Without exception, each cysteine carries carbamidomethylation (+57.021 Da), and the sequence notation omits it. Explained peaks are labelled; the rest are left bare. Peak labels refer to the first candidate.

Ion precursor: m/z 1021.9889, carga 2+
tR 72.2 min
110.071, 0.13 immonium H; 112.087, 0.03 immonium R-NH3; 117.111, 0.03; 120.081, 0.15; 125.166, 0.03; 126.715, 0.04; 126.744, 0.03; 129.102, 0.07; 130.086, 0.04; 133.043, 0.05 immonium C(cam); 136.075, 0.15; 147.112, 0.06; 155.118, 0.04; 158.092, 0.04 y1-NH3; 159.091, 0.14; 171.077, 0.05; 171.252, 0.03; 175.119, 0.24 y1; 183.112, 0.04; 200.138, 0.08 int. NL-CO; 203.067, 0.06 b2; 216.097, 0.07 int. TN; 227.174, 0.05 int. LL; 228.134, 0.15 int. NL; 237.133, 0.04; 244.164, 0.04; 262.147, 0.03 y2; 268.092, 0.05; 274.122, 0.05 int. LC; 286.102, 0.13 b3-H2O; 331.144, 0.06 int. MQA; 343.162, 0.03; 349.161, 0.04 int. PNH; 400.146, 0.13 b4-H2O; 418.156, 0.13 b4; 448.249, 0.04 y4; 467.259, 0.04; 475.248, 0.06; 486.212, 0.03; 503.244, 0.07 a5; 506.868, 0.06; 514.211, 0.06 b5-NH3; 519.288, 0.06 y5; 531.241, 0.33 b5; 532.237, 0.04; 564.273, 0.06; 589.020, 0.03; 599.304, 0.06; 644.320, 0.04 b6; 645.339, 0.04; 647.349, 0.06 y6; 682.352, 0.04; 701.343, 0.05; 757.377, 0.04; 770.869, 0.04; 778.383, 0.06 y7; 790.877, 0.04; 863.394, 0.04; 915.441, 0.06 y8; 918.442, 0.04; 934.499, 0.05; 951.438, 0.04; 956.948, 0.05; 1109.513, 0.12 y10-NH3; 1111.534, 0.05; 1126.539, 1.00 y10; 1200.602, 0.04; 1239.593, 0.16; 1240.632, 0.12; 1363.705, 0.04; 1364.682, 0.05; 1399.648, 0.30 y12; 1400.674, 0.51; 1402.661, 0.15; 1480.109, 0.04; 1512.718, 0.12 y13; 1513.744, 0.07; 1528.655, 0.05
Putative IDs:
#1 DSTNLLCLPNHMQASVSR: 0.99
Modifications: only the fixed ones; Formula: C83H139N27O29S2; Error: -2.0 ppm; Intensity explained: 54%; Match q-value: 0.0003; Observed mass: 2041.963 Da; Order taken from the database: D1-S2, T3-N4, C7-L8, P9-N10, S15-V16

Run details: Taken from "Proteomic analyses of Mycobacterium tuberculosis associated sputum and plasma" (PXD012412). Organisms in this study: Mycobacterium tuberculosis and Homo sapiens. The sample was digested using trypsin. Instrument and fragmentation method: Q Exactive, HCD.